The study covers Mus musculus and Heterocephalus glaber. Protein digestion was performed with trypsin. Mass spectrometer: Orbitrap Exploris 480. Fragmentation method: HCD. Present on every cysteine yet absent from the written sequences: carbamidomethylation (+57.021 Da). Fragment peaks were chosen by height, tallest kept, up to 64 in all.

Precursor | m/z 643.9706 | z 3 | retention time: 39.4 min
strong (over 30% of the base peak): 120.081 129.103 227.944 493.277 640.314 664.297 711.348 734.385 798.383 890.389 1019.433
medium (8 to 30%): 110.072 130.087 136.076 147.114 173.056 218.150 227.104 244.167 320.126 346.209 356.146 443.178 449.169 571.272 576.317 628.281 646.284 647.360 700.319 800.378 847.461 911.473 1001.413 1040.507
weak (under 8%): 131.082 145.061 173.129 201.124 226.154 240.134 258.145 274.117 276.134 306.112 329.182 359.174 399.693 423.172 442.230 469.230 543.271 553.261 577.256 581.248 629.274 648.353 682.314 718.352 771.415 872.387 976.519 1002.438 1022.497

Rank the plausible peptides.
DGFEKSPEELSAM[Oxidation]FQAK
Confidence: 99%
Next best: -

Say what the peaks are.
120.081 [imm(F)], 129.103 [y1-H2O], 130.087 [y1-NH3], 145.061 [a2], 147.114 [y1], 173.056 [b2], 201.124 [y2-NH3], 218.150 [y2], 227.104 [PE internal], 240.134 [EK-H2O internal], 258.145 [EK internal], 276.134 [FQ internal], 306.112 [SAM[Oxidation] internal], 320.126 [b3], 329.182 [y3-NH3], 346.209 [y3], 356.146 [PEE internal], 399.693 [y7²⁺], 423.172 [M[Oxidation]FQ internal], 442.230 [EKSP internal], 443.178 [SPEE internal], 449.169 [b4], 469.230 [PEEL internal], 493.277 [y4], 576.317 [y5-CH4SO], 577.256 [b5], 640.314 [y5], 646.284 [b6-H2O], 664.297 [b6], 711.348 [y6], 734.385 [y7-CH4SO], 798.383 [y7], 872.387 [b8-H2O], 890.389 [b8], 911.473 [y8], 1001.413 [b9-H2O], 1019.433 [b9], 1022.497 [y9-H2O], 1040.507 [y9]

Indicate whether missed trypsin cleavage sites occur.
No cut occurred after K5, so the count is 1.